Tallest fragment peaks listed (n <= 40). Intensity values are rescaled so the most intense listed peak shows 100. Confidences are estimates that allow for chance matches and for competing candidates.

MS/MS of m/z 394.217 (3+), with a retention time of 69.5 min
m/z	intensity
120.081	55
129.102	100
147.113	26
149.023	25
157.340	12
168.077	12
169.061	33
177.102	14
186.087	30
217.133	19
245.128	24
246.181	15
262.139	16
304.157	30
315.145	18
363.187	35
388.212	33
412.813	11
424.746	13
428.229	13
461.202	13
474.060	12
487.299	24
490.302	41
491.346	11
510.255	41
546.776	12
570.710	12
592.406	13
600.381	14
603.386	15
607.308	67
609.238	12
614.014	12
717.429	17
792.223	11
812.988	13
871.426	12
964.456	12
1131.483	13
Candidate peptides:
1. QGFLKPFTDK | 0.99
Modifications: none
Bond coverage: 7 of 9
Protein match: Uncharacterized protein (CHLRE_09g387949v5, A8J135)
Protein's organism: Chlamydomonas reinhardtii
Measured neutral mass: 1179.629 Da
Fragment annotation:
120.081	55	Imm-F
129.102	100	y1-H2O
147.113	26	y1
149.023	25	?
157.340	12	?
168.077	12	b2-H2O
169.061	33	b2-NH3
177.102	14	?
186.087	30	b2
217.133	19	int. PF-CO
245.128	24	int. PF
246.181	15	?
262.139	16	y2
304.157	30	y5^2
315.145	18	b3-H2O
363.187	35	y3
388.212	33	prec-H2O^3
412.813	11	?
424.746	13	y7^2
428.229	13	b4-H2O
461.202	13	int. PFTD
474.060	12	?
487.299	24	?
490.302	41	?
491.346	11	?
510.255	41	y4
546.776	12	?
570.710	12	?
592.406	13	?
600.381	14	?
603.386	15	?
607.308	67	y5
609.238	12	?
614.014	12	?
717.429	17	?
792.223	11	?
812.988	13	?
871.426	12	?
964.456	12	?
1131.483	13	?

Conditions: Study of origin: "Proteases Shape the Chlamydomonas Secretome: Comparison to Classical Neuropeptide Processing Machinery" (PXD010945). This one is from Chlamydomonas reinhardtii. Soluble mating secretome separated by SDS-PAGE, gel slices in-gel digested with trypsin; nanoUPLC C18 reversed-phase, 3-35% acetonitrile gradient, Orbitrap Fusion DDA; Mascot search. Conditions of this sample: material: soluble secretome of mating gametes; extract: SDS-PAGE gel slice, tryptic digest. Enzyme: trypsin. Acquired on Orbitrap Fusion.